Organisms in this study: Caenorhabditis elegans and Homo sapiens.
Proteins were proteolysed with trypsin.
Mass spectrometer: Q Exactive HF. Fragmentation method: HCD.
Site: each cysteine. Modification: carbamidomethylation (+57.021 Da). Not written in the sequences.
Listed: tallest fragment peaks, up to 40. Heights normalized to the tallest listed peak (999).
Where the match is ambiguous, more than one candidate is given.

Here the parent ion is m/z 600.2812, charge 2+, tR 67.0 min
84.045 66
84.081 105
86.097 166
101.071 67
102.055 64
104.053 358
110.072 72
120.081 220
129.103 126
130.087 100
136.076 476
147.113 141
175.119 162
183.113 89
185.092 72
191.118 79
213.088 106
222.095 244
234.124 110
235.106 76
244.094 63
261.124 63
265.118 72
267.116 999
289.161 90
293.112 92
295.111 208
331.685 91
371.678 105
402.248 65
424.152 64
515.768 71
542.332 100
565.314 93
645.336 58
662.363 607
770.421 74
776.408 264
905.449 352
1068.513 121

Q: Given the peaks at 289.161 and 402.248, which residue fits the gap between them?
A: Gap of 113.087 observed, consistent with residue mass 113.084 for leucine or isoleucine (L/I).

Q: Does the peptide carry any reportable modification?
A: No, none.

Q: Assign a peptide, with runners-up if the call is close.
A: MYENPYINR
Estimated confidence: firm, 99%

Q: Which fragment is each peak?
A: 84.045 = immonium E-18; 86.097 = immonium L/I; 102.055 = immonium E; 104.053 = immonium M; 136.076 = immonium Y; 175.119 = y1; 244.094 = int. EN; 261.124 = int. PY; 265.118 = int. YE-28; 267.116 = a2; 289.161 = y2; 293.112 = int. YE; 295.111 = b2; 331.685 = y5^2; 402.248 = y3; 424.152 = b3; 565.314 = y4; 645.336 = y5-17; 662.363 = y5; 776.408 = y6; 905.449 = y7; 1068.513 = y8

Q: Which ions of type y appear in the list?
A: y1, y2, y3, y4, y5, y6, y7 and y8.

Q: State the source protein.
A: Probable NADH dehydrogenase [ubiquinone] 1 alpha subcomplex subunit 5 (ndua-5, Q18359, Caenorhabditis elegans), residues 19 to 27.